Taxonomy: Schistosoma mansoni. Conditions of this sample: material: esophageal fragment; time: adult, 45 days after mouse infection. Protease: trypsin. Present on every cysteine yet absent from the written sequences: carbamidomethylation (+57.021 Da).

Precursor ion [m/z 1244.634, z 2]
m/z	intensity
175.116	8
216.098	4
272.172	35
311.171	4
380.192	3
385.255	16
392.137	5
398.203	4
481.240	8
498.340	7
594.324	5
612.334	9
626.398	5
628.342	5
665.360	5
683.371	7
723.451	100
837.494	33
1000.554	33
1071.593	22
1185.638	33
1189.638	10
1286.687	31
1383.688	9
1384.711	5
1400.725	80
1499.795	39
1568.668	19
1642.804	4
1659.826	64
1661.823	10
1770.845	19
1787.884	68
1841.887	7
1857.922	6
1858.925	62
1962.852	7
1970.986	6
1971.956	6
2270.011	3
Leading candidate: TSLGGTLAQCVNTNAYNPGALLPR (confidence 0.99)
Formula: C106H174N32O35S | Calculated mass: 2487.2540 Da | Matched intensity: 85% | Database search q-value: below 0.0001 | Order taken from the database: T1-L7, G19-A20
Peak identities:
175.116,y1
216.098,int. NT
272.172,y2
385.255,y3
398.203,b5-H2O
498.340,y4
612.334,b7-H2O
626.398,y6
683.371,b8-H2O
723.451,y7
837.494,y8
1000.554,y9
1071.593,y10
1185.638,y11
1286.687,y12
1400.725,y13
1499.795,y14
1642.804,y15-NH3
1659.826,y15
1770.845,y16-NH3
1787.884,y16
1841.887,y17-NH3
1858.925,y17